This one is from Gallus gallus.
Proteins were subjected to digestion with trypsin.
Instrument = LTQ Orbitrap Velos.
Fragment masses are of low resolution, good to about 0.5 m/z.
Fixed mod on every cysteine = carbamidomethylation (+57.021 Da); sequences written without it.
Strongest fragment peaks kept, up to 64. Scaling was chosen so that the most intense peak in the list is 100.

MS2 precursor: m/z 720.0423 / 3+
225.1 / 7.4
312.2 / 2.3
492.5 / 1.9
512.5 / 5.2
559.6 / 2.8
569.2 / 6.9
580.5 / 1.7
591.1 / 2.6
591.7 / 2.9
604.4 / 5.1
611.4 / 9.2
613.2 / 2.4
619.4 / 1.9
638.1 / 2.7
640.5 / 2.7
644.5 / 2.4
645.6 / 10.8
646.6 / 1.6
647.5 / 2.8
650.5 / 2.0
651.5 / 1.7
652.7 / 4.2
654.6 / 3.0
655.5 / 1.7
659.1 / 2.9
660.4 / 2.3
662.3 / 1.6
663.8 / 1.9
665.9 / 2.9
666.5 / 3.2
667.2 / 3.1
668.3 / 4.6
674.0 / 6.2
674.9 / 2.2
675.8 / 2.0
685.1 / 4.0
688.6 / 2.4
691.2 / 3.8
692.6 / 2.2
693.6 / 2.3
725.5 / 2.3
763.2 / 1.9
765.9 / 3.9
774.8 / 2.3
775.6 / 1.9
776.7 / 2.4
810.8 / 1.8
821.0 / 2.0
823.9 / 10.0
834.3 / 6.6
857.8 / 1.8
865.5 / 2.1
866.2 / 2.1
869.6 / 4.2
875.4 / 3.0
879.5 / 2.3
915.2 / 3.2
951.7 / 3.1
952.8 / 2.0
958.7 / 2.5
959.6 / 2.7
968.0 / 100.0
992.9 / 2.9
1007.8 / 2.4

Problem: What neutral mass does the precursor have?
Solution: A neutral mass of 2157.105 Da follows from (m/z − 1.00728) × 3.

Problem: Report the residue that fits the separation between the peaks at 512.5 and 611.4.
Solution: gap=98.9; residue=valine (V); residue mass=99.1

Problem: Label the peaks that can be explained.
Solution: y2 at 312.2, y4 at 512.5, y5 at 611.4, y8 at 951.7, y11^2 at 640.5, y14^2 at 834.3, y15^2 at 869.6, y17^2 at 968.0, y17^3 at 645.6, b8 at 879.5, b11^2 at 604.4, b14^2 at 774.8, b18^2 at 992.9, y6-H2O at 692.6, y7 or b15^2 at 823.9, y8 13C at 952.8

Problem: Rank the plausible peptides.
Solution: SHPVAVQCQEAQLVVTVHR (0.99)

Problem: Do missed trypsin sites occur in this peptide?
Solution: None present.

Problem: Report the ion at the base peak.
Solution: The peak at m/z 968.0 is assigned to y17^2, which represents the last 17 residues (PVAVQCQEAQLVVTVHR), charge 2+.

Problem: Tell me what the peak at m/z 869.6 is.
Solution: m/z 869.6 is identified as y15^2, representing the last 15 residues (AVQCQEAQLVVTVHR), charge 2+.